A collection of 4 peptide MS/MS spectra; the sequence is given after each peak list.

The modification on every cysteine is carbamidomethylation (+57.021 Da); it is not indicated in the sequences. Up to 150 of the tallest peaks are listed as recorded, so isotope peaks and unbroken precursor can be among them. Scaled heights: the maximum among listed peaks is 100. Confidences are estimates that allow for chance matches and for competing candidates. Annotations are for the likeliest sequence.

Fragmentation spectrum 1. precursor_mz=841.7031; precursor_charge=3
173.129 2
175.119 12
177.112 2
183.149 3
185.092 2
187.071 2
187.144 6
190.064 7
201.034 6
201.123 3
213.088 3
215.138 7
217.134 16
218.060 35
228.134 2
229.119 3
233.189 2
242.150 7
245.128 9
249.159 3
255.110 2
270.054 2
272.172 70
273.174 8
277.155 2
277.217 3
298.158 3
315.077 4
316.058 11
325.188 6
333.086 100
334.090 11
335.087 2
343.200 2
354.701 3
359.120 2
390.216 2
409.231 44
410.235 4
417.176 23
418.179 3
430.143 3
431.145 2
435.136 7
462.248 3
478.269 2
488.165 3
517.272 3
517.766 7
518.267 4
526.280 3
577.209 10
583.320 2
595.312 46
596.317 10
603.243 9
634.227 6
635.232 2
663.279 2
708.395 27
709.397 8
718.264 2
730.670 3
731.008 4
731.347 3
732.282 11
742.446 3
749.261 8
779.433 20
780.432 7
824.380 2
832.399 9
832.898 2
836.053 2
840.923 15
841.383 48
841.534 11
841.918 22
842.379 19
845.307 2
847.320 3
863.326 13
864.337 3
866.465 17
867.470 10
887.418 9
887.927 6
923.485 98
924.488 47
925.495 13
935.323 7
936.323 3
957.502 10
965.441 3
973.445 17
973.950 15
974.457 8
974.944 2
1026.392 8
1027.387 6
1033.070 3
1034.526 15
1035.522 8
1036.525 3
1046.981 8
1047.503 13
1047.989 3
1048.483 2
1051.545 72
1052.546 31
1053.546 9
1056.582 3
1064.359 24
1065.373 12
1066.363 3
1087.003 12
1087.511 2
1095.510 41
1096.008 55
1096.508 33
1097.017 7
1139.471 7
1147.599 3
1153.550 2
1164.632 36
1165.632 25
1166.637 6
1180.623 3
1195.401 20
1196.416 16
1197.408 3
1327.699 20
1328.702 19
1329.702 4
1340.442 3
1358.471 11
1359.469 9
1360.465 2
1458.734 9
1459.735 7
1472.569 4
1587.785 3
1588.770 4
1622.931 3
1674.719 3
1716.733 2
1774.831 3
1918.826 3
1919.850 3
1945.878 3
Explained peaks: 175.12 = y1; 185.09 = int(DP-CO); 187.07 = int(GE); 190.06 = a2; 213.09 = int(DP); 217.13 = int(PF-CO); 218.06 = b2; 242.15 = int(LQ); 245.13 = int(PF); 249.16 = int(YL-CO); 272.17 = y2; 273.17 = y2 M+1; 277.16 = int(YL); 298.16 = y4 2+; 315.08 = b3-H2O; 333.09 = b3; 334.09 = b3 M+1; 354.70 = y5 2+; 359.12 = int(GDGE); 390.22 = y6 2+; 409.23 = y3; 410.24 = y3 M+1; 417.18 = int(GDPF); 418.18 = int(GDPF) M+1; 430.14 = b4; 462.25 = y8 2+; 517.27 = y9-H2O 2+; 517.77 = y9-NH3 2+; 518.27 = y9-NH3 2+ M+1; 526.28 = y9 2+; 577.21 = b5; 595.31 = y4; 596.32 = y4 M+1; 603.24 = int(PFGDGE); 634.23 = b6; 635.23 = b6 M+1; 708.40 = y5; 709.40 = y5 M+1; 749.26 = b7; 779.43 = y6; 780.43 = y6 M+1; 866.47 = y7; 867.47 = y7 M+1; 887.42 = y15 2+; 887.93 = y15 2+ M+1; 923.49 = y8; 924.49 = y8 M+1; 925.50 = y8 M+2; 935.32 = b9; 936.32 = b9 M+1; 973.45 = y17 2+; 973.95 = y17 2+ M+1; 974.46 = y17 2+ M+2; 1034.53 = y9-NH3; 1035.52 = y9-NH3 M+1; 1036.53 = y9-NH3 M+2; 1046.98 = y18 2+; 1051.55 = y9; 1052.55 = y9 M+1; 1053.55 = y9 M+2; 1064.36 = b10; 1087.00 = y19-NH3 2+; 1087.51 = y19-NH3 2+ M+1; 1095.51 = y19 2+; 1096.01 = y19 2+ M+1; 1096.51 = y19 2+ M+2; 1097.02 = y19 2+ M+3; 1147.60 = y10-NH3; 1164.63 = y10; 1165.63 = y10 M+1; 1166.64 = y10 M+2; 1195.40 = b11; 1327.70 = y11; 1328.70 = y11 M+1; 1329.70 = y11 M+2; 1340.44 = b12-H2O; 1358.47 = b12; 1359.47 = b12 M+1; 1360.47 = b12 M+2; 1458.73 = y12; 1459.74 = y12 M+1; 1587.79 = y13; 1945.88 = y17
Best candidate: CGDPFGDGEEMYLQGSAIWHPR at M+1
Confidence: 99%
Next best: none

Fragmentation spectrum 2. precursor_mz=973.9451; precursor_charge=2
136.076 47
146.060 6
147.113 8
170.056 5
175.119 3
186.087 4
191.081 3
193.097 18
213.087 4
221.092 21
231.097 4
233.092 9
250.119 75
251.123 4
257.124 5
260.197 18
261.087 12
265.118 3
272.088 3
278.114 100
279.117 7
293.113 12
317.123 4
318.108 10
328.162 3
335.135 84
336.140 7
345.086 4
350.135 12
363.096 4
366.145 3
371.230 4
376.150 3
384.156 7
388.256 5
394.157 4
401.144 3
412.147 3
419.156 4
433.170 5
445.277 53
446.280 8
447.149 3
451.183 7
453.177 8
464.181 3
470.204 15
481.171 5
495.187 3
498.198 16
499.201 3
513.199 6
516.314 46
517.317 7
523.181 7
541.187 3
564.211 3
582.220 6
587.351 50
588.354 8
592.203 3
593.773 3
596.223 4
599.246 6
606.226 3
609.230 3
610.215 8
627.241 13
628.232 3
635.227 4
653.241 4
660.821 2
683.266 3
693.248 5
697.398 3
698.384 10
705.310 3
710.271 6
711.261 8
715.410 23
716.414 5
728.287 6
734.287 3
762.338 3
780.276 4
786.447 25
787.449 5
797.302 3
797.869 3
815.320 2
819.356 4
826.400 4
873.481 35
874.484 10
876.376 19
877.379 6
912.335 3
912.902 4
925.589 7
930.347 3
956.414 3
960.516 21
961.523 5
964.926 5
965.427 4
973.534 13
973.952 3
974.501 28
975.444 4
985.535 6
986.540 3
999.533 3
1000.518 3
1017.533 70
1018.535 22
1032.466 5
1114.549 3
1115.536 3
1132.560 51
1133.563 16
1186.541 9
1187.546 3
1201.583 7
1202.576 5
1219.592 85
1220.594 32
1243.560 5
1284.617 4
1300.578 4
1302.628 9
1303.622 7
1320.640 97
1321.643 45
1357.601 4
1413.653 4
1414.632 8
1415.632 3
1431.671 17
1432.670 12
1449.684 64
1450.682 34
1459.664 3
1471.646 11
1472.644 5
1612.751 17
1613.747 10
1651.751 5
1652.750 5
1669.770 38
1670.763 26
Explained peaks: 136.08 = immonium Y; 147.11 = y1; 186.09 = int(GQ); 193.10 = int(YG-CO); 213.09 = int(ET-H2O); 221.09 = int(YG); 231.10 = int(ET); 250.12 = a2; 251.12 = a2 M+1; 257.12 = int(AGQ); 260.20 = y2; 261.09 = b2-NH3; 265.12 = int(YE-CO); 278.11 = b2; 279.12 = b2 M+1; 293.11 = int(YE); 317.12 = b3-H2O; 318.11 = b3-NH3; 328.16 = int(QAAG); 335.14 = b3; 336.14 = b3 M+1; 350.14 = int(GYE); 371.23 = y3-NH3; 384.16 = int(YGY); 388.26 = y3; 445.28 = y4; 446.28 = y4 M+1; 451.18 = int(GYET); 470.20 = a4; 481.17 = b4-NH3; 498.20 = b4; 499.20 = b4 M+1; 513.20 = int(YGYE); 516.31 = y5; 517.32 = y5 M+1; 587.35 = y6; 588.35 = y6 M+1; 599.25 = a5; 609.23 = b5-H2O; 610.22 = b5-NH3; 627.24 = b5; 660.82 = y14 2+; 698.38 = y7-NH3; 711.26 = b6-NH3; 715.41 = y7; 716.41 = y7 M+1; 728.29 = b6; 786.45 = y8; 787.45 = y8 M+1; 797.87 = y16-H2O 2+; 815.32 = b7; 873.48 = y9; 874.48 = y9 M+1; 912.34 = b8-H2O; 930.35 = b8; 960.52 = y10; 961.52 = y10 M+1; 1017.53 = y11; 1018.54 = y11 M+1; 1114.55 = y12-H2O; 1115.54 = y12-NH3; 1132.56 = y12; 1133.56 = y12 M+1; 1201.58 = y13-H2O; 1202.58 = y13-H2O M+1; 1219.59 = y13; 1220.59 = y13 M+1; 1302.63 = y14-H2O; 1303.62 = y14-H2O M+1; 1320.64 = y14; 1321.64 = y14 M+1; 1431.67 = y15-H2O; 1432.67 = y15-H2O M+1; 1449.68 = y15; 1450.68 = y15 M+1; 1612.75 = y16; 1613.75 = y16 M+1; 1651.75 = y17-H2O; 1652.75 = y17-H2O M+1; 1669.77 = y17; 1670.76 = y17 M+1
Best candidate: NYGYETSDGSSAQAAGQLK
Confidence: 99%
Next best: none

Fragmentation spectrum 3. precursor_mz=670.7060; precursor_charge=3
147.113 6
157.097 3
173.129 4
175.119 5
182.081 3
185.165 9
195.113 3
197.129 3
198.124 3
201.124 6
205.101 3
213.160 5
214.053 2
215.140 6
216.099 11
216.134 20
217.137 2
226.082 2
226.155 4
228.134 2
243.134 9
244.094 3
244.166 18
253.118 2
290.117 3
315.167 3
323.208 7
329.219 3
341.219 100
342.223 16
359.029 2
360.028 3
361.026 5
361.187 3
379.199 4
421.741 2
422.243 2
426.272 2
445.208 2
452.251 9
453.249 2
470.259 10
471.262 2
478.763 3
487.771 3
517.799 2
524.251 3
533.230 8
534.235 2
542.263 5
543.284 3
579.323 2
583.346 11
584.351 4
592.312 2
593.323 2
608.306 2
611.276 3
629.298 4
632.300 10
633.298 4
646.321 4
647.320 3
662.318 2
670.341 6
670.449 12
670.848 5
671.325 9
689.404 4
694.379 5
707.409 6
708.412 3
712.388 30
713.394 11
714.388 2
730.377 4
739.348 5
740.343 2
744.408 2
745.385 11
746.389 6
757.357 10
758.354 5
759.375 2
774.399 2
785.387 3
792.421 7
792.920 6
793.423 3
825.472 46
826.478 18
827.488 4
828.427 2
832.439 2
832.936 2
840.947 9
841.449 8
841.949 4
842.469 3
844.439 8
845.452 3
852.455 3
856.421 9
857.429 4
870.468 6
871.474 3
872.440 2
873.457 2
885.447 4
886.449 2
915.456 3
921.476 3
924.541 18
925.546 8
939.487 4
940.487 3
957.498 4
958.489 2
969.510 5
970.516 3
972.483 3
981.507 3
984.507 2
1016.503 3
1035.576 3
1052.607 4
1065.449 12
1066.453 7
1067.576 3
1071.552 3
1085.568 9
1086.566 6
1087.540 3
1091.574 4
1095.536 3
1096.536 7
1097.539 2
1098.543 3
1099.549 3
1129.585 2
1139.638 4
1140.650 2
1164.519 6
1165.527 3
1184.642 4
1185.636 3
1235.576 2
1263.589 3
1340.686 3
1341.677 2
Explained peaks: 147.11 = y1; 173.13 = a2; 185.17 = int(VI-CO); 195.11 = int(PP); 198.12 = int(SK-H2O); 201.12 = b2; 213.16 = int(VI); 215.14 = int(IE-CO); 216.10 = int(SQ); 216.13 = int(SK); 217.14 = int(SK) M+1; 226.16 = y2-H2O; 228.13 = int(QV); 243.13 = int(IE); 244.17 = y2; 315.17 = int(SQV); 323.21 = y3-H2O; 329.22 = b3; 341.22 = y3; 342.22 = y3 M+1; 379.20 = int(PPPS); 426.27 = b4; 445.21 = int(PPSY); 452.25 = y4-H2O; 470.26 = y4; 471.26 = y4 M+1; 517.80 = y9-H2O 2+; 542.26 = int(PPPSY); 543.28 = b10 2+; 583.35 = y5; 584.35 = y5 M+1; 629.30 = int(PPPSYS); 662.32 = int(PSYSQV); 689.40 = b7-H2O; 694.38 = y6-H2O; 707.41 = b7; 708.41 = b7 M+1; 712.39 = y6; 713.39 = y6 M+1; 792.42 = y14 2+; 792.92 = y14 2+ M+1; 793.42 = y14 2+ M+2; 825.47 = y7; 826.48 = y7 M+1; 827.49 = y7 M+2; 832.44 = y15-NH3 2+; 832.94 = y15-NH3 2+ M+1; 840.95 = y15 2+; 841.45 = y15 2+ M+1; 841.95 = y15 2+ M+2; 852.46 = b8-H2O; 870.47 = b8; 871.47 = b8 M+1; 924.54 = y8; 925.55 = y8 M+1; 939.49 = b9-H2O; 940.49 = b9-H2O M+1; 957.50 = b9; 1035.58 = y9-NH3; 1052.61 = y9; 1085.57 = b10; 1086.57 = b10 M+1; 1139.64 = y10; 1140.65 = y10 M+1; 1184.64 = b11; 1185.64 = b11 M+1
Best candidate: ISKPPPSYSQVIEIEPPK at M+1
Confidence: 99%
Next best: none

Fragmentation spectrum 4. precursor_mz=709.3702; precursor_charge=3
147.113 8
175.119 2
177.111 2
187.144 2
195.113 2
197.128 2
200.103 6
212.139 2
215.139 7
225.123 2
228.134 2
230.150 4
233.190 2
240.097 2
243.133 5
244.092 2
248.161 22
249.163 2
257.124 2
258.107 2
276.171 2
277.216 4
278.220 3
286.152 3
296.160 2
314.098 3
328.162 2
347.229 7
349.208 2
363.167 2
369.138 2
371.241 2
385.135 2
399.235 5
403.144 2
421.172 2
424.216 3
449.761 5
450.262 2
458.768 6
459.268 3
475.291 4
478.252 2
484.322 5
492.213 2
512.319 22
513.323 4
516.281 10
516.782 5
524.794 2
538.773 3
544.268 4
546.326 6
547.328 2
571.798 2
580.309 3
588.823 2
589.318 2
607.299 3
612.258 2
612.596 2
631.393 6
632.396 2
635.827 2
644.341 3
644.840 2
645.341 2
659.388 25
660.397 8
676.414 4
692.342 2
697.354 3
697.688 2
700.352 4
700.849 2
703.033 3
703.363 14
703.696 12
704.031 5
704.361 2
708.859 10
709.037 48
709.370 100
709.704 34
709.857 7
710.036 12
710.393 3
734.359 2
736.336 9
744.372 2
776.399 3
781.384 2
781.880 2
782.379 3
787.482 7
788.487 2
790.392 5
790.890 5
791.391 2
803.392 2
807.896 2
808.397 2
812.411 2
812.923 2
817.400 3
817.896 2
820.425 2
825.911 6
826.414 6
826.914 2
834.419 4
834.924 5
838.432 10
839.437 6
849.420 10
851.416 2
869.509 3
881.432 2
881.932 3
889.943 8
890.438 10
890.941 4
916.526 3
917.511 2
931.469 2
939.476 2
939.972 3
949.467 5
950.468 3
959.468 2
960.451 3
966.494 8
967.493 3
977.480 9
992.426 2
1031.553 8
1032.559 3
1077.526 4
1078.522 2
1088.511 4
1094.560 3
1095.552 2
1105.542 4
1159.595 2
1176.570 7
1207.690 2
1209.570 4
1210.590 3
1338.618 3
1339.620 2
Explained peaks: 147.11 = y1; 200.10 = int(AQ); 215.14 = int(EL-CO); 225.12 = int(EL-H2O); 228.13 = int(QV); 230.15 = y2-H2O; 240.10 = int(QE-H2O); 243.13 = int(EL); 244.09 = int(DQ); 248.16 = y2; 249.16 = y2 M+1; 257.12 = int(QQ); 258.11 = int(QE); 276.17 = int(FK); 286.15 = b2; 347.23 = y3; 363.17 = int(YAQ); 371.24 = a3; 399.24 = b3; 421.17 = int(QEY); 449.76 = b7-H2O 2+; 450.26 = b7-H2O 2+ M+1; 458.77 = b7 2+; 459.27 = b7 2+ M+1; 475.29 = y4; 484.32 = a4; 492.21 = int(QEYA); 512.32 = b4; 513.32 = b4 M+1; 516.28 = b8 2+; 516.78 = b8 2+ M+1; 538.77 = y9-H2O 2+; 546.33 = y5; 547.33 = y5 M+1; 571.80 = b9-NH3 2+; 580.31 = b9 2+; 631.39 = a5; 632.40 = a5 M+1; 635.83 = b10-NH3 2+; 644.34 = b10 2+; 644.84 = b10 2+ M+1; 645.34 = b10 2+ M+2; 659.39 = b5; 660.40 = b5 M+1; 700.35 = b11-NH3 2+; 700.85 = b11-NH3 2+ M+1; 703.03 = parent-H2O 3+; 703.36 = parent-NH3 3+; 703.70 = parent-NH3 3+ M+1; 704.03 = parent-NH3 3+ M+2; 704.36 = parent-NH3 3+ M+3; 709.04 = parent 3+; 709.37 = parent 3+ M+1; 709.70 = parent 3+ M+2; 710.04 = parent 3+ M+3; 781.38 = b12-H2O 2+; 781.88 = b12-H2O 2+ M+1; 782.38 = b12-H2O 2+ M+2; 787.48 = b6; 788.49 = b6 M+1; 790.39 = b12 2+; 790.89 = b12 2+ M+1; 791.39 = b12 2+ M+2; 817.40 = b13-NH3 2+; 817.90 = b13-NH3 2+ M+1; 820.43 = y7-H2O; 825.91 = b13 2+; 826.41 = b13 2+ M+1; 826.91 = b13 2+ M+2; 838.43 = y7; 839.44 = y7 M+1; 881.43 = b14-NH3 2+; 881.93 = b14-NH3 2+ M+1; 889.94 = b14 2+; 890.44 = b14 2+ M+1; 890.94 = b14 2+ M+2; 916.53 = b7; 939.48 = b15 2+; 939.97 = b15 2+ M+1; 949.47 = y8-NH3; 950.47 = y8-NH3 M+1; 966.49 = y8; 967.49 = y8 M+1; 1031.55 = b8; 1032.56 = b8 M+1; 1077.53 = y9-NH3; 1078.52 = y9-NH3 M+1; 1209.57 = y10; 1338.62 = y11; 1339.62 = y11 M+1
Best candidate: RELIFKEDQQEYAQVTK at M+1
Confidence: 99%
Next best: none

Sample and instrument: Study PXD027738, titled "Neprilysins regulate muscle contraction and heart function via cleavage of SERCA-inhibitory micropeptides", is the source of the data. Species: Drosophila melanogaster. The sample: material: third instar larvae; genotype: mef2-Gal4 > UAS-Nep4A::roGFP (muscle overexpression of GFP-tagged Nep4); treatment: bait: Nep4A::roGFP; extract: anti-GFP pull-down, on-bead tryptic digest. Protease: trypsin. The instrument used was Q Exactive.